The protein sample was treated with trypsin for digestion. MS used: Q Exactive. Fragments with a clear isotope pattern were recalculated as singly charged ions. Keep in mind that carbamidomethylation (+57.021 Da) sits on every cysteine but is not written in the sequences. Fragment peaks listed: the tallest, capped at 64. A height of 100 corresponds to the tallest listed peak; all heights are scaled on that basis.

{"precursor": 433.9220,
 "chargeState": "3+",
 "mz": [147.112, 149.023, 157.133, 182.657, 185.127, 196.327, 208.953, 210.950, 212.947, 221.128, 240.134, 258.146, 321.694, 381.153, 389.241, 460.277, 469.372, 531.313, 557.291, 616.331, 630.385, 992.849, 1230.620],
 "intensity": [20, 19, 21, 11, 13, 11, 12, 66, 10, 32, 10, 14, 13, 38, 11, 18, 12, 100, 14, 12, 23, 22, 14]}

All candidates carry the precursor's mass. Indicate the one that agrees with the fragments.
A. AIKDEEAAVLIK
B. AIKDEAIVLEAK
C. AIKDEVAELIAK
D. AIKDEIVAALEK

D (AIKDEIVAALEK). Matched fragment ions of the b and y series: 3 for A, 4 for B, 3 for C and 7 for D.

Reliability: 99%
Peaks accounted for: 147.112 (y1), 389.241 (y3), 460.277 (y4), 531.313 (y5), 630.385 (y6), 185.127 (b2), 557.291 (b5), 258.146 (y2-H2O), 157.133 (a2)